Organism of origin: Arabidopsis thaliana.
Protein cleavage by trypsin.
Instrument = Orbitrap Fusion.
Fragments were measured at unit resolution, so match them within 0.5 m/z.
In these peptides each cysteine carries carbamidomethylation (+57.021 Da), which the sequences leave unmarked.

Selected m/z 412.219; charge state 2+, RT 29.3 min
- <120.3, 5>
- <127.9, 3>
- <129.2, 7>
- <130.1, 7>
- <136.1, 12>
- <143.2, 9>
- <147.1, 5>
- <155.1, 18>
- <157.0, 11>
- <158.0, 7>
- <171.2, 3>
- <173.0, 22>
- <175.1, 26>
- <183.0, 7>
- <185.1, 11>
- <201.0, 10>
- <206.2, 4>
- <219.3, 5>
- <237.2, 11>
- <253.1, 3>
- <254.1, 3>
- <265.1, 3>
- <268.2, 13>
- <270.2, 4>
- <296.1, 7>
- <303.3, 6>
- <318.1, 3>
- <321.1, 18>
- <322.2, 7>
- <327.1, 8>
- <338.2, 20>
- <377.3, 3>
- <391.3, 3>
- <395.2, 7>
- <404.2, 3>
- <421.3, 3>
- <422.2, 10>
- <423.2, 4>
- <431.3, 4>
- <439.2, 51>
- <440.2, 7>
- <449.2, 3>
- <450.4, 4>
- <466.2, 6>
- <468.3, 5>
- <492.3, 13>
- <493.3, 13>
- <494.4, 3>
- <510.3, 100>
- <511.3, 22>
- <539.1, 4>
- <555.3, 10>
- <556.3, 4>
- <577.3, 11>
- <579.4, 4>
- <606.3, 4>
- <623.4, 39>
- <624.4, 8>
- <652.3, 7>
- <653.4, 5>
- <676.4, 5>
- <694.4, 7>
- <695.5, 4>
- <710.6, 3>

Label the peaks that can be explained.
175.1 y(1) +R, 338.2 y(2) +Y, 439.2 y(3) +T, 510.3 y(4) +A, 623.4 y(5) +I, 694.4 y(6) +A, 201.0 b(2) +EA, 157.0 y(1)-18, 321.1 y(2)-17, 422.2 y(3)-17, 492.3 y(4)-18, 606.3 y(5)-17, 676.4 y(6)-18, 183.0 b(2)-18, 296.1 b(3)-18, 468.3 b(5)-18, 173.0 a(2), 136.1 imm. Y, 440.2 y(3) M+1, 511.3 y(4) M+1, 624.4 y(5) M+1, 695.5 y(6) M+1

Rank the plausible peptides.
EAIATYR, probability 99%

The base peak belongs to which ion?
m/z 510.3 is labelled y(4), which refers to the last 4 residues (ATYR), charge 1+.

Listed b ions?
b2.

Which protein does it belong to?
Metal ion-binding protein (At3g62010, F4IX22), residues 321 to 327 (not unique: other genes encoding it, 1).